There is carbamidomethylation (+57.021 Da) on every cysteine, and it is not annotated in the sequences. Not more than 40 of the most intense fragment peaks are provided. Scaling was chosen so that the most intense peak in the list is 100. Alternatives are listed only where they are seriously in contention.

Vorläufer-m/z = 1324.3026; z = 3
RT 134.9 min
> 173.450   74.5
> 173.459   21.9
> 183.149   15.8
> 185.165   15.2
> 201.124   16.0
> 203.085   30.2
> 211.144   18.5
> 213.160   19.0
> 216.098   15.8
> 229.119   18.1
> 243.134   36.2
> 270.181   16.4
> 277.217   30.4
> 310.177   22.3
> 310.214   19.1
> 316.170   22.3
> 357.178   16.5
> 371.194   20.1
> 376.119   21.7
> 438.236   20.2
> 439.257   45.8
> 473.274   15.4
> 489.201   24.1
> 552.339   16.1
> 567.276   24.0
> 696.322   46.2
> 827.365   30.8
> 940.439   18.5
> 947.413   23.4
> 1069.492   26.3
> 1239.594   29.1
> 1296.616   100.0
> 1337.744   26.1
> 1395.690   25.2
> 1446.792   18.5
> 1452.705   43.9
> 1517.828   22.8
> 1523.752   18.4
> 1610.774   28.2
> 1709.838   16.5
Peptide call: MALEDANFKIDETNADDVGVLVSAGVGGIEIMEEQYK
Assignment confidence: 0.90
Competing matches: nothing close
Chemical formula: C171H272N42O62S2
Share of listed intensity explained: 65%
Bonds covered: 17 of 36
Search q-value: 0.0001
Protein's organism: Fusobacterium nucleatum
Neutral mass: 3969.886 Da
Order not fixed by the main ion series: M1-A2, E4-D17, V18-L21, G28-I29, Y36-K37
Peak annotations: 185.17 (int(VL-CO)), 201.12 (int(ID-CO)), 203.09 (b2), 213.16 (int(VL)), 216.10 (int(TN)), 229.12 (int(ID)), 243.13 (int(LE)), 270.18 (int(GVL)), 310.18 (y2), 316.17 (b3), 357.18 (int(GGIE)), 371.19 (int(DVGV)), 438.24 (y3), 567.28 (y4), 696.32 (y5), 827.37 (y6), 940.44 (y7), 947.41 (b17^2+), 1069.49 (y8), 1239.59 (y10), 1296.62 (y11), 1395.69 (y12), 1452.71 (y13), 1523.75 (y14), 1610.77 (y15), 1709.84 (y16)

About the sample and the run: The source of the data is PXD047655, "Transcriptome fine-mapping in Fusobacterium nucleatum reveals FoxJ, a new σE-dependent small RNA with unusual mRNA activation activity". Sample: Fusobacterium nucleatum subsp. nucleatum ATCC 23726. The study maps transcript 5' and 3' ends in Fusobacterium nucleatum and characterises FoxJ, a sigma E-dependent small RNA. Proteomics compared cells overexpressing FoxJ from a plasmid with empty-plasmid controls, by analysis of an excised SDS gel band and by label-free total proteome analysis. Protein digestion was performed with trypsin. The measurements used Orbitrap Fusion as the mass spectrometer and HCD for fragmentation.